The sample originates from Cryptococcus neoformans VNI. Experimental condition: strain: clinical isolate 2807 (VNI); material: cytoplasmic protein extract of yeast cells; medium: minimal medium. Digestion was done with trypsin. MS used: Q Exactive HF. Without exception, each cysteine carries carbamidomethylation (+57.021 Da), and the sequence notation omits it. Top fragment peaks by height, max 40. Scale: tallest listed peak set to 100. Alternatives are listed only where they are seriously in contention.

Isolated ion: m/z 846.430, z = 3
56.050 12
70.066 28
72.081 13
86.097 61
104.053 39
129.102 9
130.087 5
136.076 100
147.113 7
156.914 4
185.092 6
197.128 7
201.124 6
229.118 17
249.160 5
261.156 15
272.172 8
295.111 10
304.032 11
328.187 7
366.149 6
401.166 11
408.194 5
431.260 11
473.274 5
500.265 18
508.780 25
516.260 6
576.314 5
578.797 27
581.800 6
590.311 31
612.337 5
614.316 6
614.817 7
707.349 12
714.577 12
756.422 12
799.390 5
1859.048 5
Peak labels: y1 +K = 147.113, y2 +N = 261.156, y4 +GL = 431.260, y7 +PLD = 756.422, y11^2+ = 578.797, y12^2+ +A = 614.316, b6 = 707.349, b9^2+ +PVL = 508.780, b10^2+ +Y = 590.311, y1-18 = 129.102, y1-17 = 130.087, b9-17^2+ = 500.265, b10-17^2+ = 581.800, internal PS = 185.092, internal PV = 197.128, internal LD-28 = 201.124, internal LD = 229.118, internal YM = 295.111, internal YMA = 366.149, internal PSTD = 401.166, internal LYM = 408.194, internal PVLY = 473.274, imm(P) = 70.066, imm(V) = 72.081, imm(L/I) = 86.097, imm(M) = 104.053, imm(Y) = 136.076, y12^2+ 13C = 614.817
Hits:
* NVHENLPVLYMAPSTDPLDGLNK	90%
Elemental formula: C112H177N29O36S
Monoisotopic mass: 2536.2632 Da
Intensity explained: 85%
Bonds covered: 9 of 22
Organism: Cryptococcus neoformans
Measured neutral mass: 2536.268 Da
Residues whose order the peaks leave open: N1-L6, P7-L9, P13-D16, P17-D19, G20-L21